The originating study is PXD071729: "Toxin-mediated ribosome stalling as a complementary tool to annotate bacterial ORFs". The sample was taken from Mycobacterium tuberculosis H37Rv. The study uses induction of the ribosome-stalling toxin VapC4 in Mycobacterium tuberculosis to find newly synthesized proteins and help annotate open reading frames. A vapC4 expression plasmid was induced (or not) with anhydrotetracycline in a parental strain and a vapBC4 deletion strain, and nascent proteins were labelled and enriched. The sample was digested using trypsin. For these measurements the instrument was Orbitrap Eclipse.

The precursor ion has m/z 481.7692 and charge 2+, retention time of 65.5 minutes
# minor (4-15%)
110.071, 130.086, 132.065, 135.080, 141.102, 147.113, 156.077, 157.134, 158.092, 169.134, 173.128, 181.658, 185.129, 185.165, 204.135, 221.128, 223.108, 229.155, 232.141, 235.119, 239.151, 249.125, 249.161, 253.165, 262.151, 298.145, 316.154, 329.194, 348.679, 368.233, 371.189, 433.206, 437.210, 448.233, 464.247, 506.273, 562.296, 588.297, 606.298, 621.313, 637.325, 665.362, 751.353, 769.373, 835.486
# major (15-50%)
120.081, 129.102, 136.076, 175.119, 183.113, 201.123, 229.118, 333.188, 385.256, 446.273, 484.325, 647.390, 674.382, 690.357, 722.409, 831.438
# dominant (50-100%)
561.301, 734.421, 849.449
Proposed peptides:
1. LDSYVRPL | very strong, 99%
PTMs: none
Theoretical neutral mass: 961.5233 Da
Precursor mass error: +0.6 ppm
Share of listed intensity explained: 41%
Observed mass: 961.524 Da
Annotation:
y2 +PL: 229.155
y3 +R: 385.256
y4 +V: 484.325
y5 +Y: 647.390
y6 +S: 734.421
y7 +D: 849.449
b2 +LD: 229.118
b3 +S: 316.154
b7: 831.438
y3-NH3: 368.233
a2: 201.123
int. SYVR: 506.273
immonium Y: 136.076